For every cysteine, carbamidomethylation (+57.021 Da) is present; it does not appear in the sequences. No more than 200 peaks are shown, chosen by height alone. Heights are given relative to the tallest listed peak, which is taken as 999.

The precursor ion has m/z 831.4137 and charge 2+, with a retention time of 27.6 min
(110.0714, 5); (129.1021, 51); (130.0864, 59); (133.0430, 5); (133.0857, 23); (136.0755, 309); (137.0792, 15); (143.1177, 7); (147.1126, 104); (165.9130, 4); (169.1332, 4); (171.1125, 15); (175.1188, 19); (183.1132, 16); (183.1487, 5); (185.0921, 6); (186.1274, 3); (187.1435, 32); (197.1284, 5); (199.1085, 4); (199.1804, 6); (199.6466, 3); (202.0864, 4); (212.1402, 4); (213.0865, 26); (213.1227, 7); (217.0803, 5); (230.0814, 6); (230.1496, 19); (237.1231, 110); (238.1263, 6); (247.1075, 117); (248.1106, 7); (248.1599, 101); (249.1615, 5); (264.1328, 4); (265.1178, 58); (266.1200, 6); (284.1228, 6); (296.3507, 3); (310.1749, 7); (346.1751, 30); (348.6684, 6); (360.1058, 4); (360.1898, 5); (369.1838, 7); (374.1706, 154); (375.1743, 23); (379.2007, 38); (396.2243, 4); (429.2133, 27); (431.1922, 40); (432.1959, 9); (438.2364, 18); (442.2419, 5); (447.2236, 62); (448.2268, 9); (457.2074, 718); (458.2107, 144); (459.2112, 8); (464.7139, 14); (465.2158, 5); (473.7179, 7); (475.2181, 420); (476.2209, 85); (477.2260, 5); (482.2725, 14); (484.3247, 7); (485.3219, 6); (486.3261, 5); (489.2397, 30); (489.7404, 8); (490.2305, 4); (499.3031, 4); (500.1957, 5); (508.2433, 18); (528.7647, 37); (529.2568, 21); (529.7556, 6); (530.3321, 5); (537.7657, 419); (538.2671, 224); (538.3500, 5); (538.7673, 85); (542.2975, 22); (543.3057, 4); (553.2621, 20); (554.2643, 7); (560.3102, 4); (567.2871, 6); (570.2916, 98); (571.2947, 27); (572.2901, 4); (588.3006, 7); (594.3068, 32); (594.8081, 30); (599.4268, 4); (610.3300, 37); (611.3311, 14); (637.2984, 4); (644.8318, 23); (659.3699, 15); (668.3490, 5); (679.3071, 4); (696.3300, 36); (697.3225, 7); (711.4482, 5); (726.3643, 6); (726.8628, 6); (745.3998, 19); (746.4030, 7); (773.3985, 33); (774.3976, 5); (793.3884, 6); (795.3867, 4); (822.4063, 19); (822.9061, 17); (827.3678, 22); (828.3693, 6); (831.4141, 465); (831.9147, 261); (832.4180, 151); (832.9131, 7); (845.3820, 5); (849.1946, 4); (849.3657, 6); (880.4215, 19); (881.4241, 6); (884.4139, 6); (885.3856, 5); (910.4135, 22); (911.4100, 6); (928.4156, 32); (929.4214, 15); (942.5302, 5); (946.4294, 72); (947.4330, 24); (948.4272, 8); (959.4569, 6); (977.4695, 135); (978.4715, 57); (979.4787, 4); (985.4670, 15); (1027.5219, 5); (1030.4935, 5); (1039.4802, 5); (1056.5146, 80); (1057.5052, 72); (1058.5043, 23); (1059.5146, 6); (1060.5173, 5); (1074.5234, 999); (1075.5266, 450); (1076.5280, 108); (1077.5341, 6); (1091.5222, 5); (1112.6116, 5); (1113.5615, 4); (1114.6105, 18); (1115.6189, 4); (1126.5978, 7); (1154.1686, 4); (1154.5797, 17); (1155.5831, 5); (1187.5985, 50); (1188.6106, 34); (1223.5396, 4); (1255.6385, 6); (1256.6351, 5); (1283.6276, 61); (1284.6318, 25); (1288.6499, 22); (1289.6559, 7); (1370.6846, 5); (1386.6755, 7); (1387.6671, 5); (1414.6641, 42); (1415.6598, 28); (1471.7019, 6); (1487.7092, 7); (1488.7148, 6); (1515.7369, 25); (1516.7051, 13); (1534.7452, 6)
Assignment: (pyro)-QVYTLPPSREEMTK (99%)
Modifications: cyclisation to pyroglutamate on the N-terminus
Calculated mass: 1660.8131 Da
Explained intensity: 87%
Bonds covered: 11 of 13
What each peak is: y(1)-H2O+ (129.10), y(1)-NH3+ (130.09), Y immonium (136.08), Y immonium iso1 (137.08), y(1)+ (147.11), a(2)+ (183.11), internal-PS (185.09), y(2)-H2O+ (230.15), internal-YT-CO (237.12), internal-YT-CO iso1 (238.13), internal-YT-H2O (247.11), internal-YT-H2O iso1 (248.11), y(2)+ (248.16), y(2)+ iso1 (249.16), internal-YT (265.12), internal-YT iso1 (266.12), a(3)+ (346.18), b(3)+ (374.17), b(3)+ iso1 (375.17), y(3)+ (379.20), a(4)+ (447.22), a(4)+ iso1 (448.23), b(4)-H2O+ (457.21), b(4)-H2O+ iso1 (458.21), b(4)-H2O+ iso2 (459.21), b(4)+ (475.22), b(4)+ iso1 (476.22), b(4)+ iso2 (477.23), y(8)++ (489.24), y(8)++ iso1 (489.74), y(4)-H2O+ (490.23), y(4)+ (508.24), y(9)-H2O++ (528.76), y(9)-NH3++ (529.26), y(9)-NH3++ iso1 (529.76), y(9)++ (537.77), y(9)++ iso1 (538.27), y(9)++ iso2 (538.77), a(5)+ (560.31), internal-PPSRE (567.29), b(5)-H2O+ (570.29), b(5)-H2O+ iso1 (571.29), b(5)+ (588.30), y(10)++ (594.31), y(10)++ iso1 (594.81), y(11)++ (644.83), internal-PPSREE (696.33), y(12)++ (726.36), y(12)++ iso1 (726.86), y(6)+ (793.39), prec-H2O++ (822.41), prec-H2O++ iso1 (822.91), prec++ (831.41), prec++ iso1 (831.91), prec++ iso2 (832.42), prec++ iso3 (832.91), y(7)+ (880.42), y(7)+ iso1 (881.42), y(8)-H2O+ (959.46), y(8)+ (977.47), y(8)+ iso1 (978.47), y(8)+ iso2 (979.48), y(9)-H2O+ (1056.51), y(9)-NH3+ (1057.51), y(9)-NH3+ iso1 (1058.50), y(9)-NH3+ iso2 (1059.51), y(9)-NH3+ iso3 (1060.52), y(9)+ (1074.52), y(9)+ iso1 (1075.53), y(9)+ iso2 (1076.53), y(9)+ iso3 (1077.53), b(10)+ (1154.58), b(10)+ iso1 (1155.58), y(10)+ (1187.60), y(10)+ iso1 (1188.61), a(11)+ (1255.64), a(11)+ iso1 (1256.64), b(11)+ (1283.63), b(11)+ iso1 (1284.63), y(11)+ (1288.65), y(11)+ iso1 (1289.66), a(12)+ (1386.68), a(12)+ iso1 (1387.67), b(12)+ (1414.66), b(12)+ iso1 (1415.66)

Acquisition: The specimen is from Homo sapiens. Conditions of this sample: material: urine; clinical group: healthy; extract: protein fraction (ultrafiltration retentate, digested); fraction: fraction 3-5; method: LC-MS/MS, Q Exactive. Fragmentation was carried out by HCD.